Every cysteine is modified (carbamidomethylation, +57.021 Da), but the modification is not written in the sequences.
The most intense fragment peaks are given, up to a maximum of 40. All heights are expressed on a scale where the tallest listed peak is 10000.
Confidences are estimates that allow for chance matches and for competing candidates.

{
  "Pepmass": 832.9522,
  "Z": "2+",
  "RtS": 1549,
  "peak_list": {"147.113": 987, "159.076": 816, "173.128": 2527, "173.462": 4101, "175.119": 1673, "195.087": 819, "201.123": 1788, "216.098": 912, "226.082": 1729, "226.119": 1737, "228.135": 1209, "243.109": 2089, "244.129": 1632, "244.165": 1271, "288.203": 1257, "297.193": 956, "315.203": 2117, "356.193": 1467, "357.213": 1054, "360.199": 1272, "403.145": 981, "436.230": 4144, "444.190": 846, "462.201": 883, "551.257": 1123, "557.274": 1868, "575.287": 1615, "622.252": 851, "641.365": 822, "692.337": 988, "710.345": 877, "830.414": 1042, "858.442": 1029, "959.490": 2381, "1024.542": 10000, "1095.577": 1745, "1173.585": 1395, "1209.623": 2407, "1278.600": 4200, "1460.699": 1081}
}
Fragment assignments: [(147.113, "y1"), (201.123, "y2-NH3"), (226.119, "b3-H2O"), (244.129, "b3"), (297.193, "y3-H2O"), (315.203, "y3"), (357.213, "internal-GSVL"), (641.365, "b7"), (1024.542, "y11"), (1095.577, "y12"), (1209.623, "y13")]
Likeliest peptide: VGSVLNAPGGPTAQTPAK (probable)
Mods: none; Chemical formula: C72H121N21O24; Precursor mass error: +0.3 ppm; Bonds covered: 6 of 17; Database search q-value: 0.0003; Stretches of unproven order: V1-S3, V4-L5, P8-T15, P16-A17

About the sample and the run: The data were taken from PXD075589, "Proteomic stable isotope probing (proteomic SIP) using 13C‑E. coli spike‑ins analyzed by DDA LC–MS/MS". Recorded for this sample: organism: mouse gut microbiome with Escherichia coli spike-in; material: feces peptides spiked with E. coli peptides; treatment: 13C-labeled E. coli peptide spike-in; dose: 2 atom% 13C. Cleaved with trypsin. Recorded with HCD fragmentation (instrument: Orbitrap Fusion).